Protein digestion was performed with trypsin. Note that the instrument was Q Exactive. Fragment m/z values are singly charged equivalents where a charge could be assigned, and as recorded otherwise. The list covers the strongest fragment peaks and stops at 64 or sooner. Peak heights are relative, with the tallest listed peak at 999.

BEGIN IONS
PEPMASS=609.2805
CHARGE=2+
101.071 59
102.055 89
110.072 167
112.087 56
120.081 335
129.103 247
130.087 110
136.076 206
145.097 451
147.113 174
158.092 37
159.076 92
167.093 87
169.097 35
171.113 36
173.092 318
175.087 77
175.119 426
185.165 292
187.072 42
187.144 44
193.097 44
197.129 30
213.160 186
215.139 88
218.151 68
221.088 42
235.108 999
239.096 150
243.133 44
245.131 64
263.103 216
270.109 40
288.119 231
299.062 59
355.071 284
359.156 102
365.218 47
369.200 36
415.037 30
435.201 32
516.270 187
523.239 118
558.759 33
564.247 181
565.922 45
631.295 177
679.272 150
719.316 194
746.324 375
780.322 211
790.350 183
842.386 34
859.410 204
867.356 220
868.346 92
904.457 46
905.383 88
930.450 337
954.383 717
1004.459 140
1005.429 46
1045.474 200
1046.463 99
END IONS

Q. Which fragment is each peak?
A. 175.119 [y1], 369.200 [y2], 516.270 [y3], 631.295 [y4], 746.324 [y5], 859.410 [y6], 930.450 [y7], 1045.474 [y8], 523.239 [y8++], 558.759 [y9++], 173.092 [b2], 288.119 [b3], 359.156 [b4], 158.092 [y1-NH3], 842.386 [y6-NH3], 270.109 [b3-H2O], 145.097 [a2], 110.072 [imm. H], 112.087 [imm. R-NH3], 120.081 [imm. F]

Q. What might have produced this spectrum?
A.
1. TADALDDFH(+57.02)R: 0.90

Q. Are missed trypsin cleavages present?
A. No missed cleavages.